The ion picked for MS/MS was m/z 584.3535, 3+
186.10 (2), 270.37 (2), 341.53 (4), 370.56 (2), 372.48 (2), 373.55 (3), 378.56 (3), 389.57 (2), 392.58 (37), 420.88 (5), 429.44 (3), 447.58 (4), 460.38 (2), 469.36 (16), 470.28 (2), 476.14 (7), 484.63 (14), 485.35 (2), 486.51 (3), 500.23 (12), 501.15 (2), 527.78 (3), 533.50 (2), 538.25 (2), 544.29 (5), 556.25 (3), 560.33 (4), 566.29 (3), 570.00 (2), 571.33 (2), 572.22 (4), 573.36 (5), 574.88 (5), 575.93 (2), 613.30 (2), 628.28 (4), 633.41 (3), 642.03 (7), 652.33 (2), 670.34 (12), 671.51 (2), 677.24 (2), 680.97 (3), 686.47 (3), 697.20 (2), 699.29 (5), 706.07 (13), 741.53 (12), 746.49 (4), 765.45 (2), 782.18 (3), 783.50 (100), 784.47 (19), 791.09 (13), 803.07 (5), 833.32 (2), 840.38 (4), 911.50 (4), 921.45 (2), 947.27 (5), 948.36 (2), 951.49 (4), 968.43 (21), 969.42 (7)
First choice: VAVAGASGGIGQPLSLLLK
Probability: 0.99
Other possibilities: none close
Modifications: none
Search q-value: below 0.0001
From protein: Malate dehydrogenase (BEMITA_LOCUS7551, A0A7S5HG64)
Protein's organism: Bemisia tabaci
Order taken from the database: V1-A2, G5-A6, I10-G11, S15-K19
Ion assignments: [(783.50, "y7"), (392.58, "b10²⁺ or y7²⁺"), (968.43, "b12 or y9"), (784.47, "y7 iso1"), (469.36, "b6 or y4-NH3"), (484.63, "b12²⁺ or y9²⁺"), (706.07, "y15²⁺"), (791.09, "y17²⁺"), (670.34, "b9"), (741.53, "y16²⁺"), (642.03, "y13²⁺"), (573.36, "y5"), (840.38, "b11"), (911.50, "y8"), (686.47, "y6"), (556.25, "b7"), (671.51, "b9 iso1"), (613.30, "b8")]

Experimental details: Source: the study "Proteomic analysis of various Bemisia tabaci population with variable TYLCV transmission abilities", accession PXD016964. The sample comes from Bemisia tabaci. Sample details: material: whole adult insects; medium: cotton seedlings. The peptides come from proteins digested with trypsin. Spectrometer: LTQ Orbitrap Velos. Expect fragment mass errors of up to 0.5 m/z.